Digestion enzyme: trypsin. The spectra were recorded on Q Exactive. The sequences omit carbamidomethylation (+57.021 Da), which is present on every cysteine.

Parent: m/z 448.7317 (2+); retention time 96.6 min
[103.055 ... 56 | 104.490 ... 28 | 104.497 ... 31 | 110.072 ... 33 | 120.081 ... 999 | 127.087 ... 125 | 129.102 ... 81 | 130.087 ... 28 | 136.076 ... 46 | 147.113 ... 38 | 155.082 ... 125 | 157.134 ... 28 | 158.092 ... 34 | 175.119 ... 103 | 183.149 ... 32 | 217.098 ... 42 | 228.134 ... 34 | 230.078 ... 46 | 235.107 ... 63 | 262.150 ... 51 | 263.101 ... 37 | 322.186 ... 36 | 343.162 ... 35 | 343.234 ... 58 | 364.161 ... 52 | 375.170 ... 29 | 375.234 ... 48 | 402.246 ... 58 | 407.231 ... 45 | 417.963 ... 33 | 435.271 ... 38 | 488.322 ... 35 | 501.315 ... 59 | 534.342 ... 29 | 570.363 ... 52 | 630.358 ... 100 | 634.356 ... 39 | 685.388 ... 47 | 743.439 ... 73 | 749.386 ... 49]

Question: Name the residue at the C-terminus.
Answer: Lysine (K).

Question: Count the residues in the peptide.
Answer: Residue count: 7.

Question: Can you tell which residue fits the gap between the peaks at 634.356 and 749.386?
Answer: Delta = 115.030; match: aspartate (D) (residue mass 115.027).

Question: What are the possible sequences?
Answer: FDNIM[+15.9949]LK (confident)

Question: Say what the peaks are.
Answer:
y1 147.113
y3 407.231
y5 634.356
y6 749.386
b2 263.101
y1-H2O 129.102
y1-NH3 130.087
y3-CH4SO 343.234
y5-CH4SO 570.363
y6-CH4SO 685.388
a2 235.107
int(NI) 228.134
int(DN) 230.078
int(DNI) 343.162
int(NIM[+15.9949]) 375.170
immonium F 120.081

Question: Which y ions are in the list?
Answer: y1, y3, y5 and y6.